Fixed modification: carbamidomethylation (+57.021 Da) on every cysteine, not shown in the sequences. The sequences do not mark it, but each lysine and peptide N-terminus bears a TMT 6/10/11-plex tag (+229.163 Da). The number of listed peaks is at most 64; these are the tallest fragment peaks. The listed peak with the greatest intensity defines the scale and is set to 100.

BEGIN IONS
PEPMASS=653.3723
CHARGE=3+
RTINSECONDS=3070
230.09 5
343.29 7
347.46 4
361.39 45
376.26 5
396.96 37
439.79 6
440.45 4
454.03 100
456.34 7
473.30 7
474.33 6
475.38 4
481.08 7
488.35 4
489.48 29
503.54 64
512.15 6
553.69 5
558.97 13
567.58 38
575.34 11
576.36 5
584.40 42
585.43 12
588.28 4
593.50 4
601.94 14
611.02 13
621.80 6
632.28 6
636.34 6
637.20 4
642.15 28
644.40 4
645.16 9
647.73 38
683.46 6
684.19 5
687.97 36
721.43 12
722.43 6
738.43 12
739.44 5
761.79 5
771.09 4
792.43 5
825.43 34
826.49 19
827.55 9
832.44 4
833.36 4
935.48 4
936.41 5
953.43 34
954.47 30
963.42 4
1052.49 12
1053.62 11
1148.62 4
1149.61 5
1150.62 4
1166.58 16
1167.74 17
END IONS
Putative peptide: LIQHANVQSYSSLIR (99%)
PTMs: only the fixed ones
Molecular formula: C84[13C]4H145N24[15N]O25
Calculated mass: 1957.0948 Da
Intensity explained: 70%
Bonds covered: 11 of 14
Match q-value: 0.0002
From protein: Syntaxin-binding protein 2 (Stxbp2, Q64324)
Position in protein: 425-439
Interpreted peaks: y4 (488.35), y5 (575.34), y6 (738.43), y7 (825.43), y8 (953.43), y9 (1052.49), y10 (1166.58), y12(2+) (687.97), b1 (343.29), b2 (456.34), b3 (584.40), b4 (721.43), b4(2+) (361.39), b5 (792.43), b5(2+) (396.96), b6(2+) (454.03), b7(2+) (503.54), b8(2+) (567.58), b9(2+) (611.02), y8-H2O (935.48), y10-H2O (1148.62), y10-NH3 (1149.61), b9-H2O(2+) (601.94), precursor-H2O(3+) (647.73), y5 iso1 (576.36), b3 iso1 (585.43), b4 iso1 (722.43), y6 iso1 (739.44), y7 iso1 (826.49), y10-NH3 iso1 (1150.62)

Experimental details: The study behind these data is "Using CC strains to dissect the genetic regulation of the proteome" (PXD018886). Biological source: Mus musculus. Proteolysis was carried out with trypsin. Instrument used: Orbitrap Fusion Lumos. Fragmentation used: CID. Fragment m/z values are accurate only to about 0.5.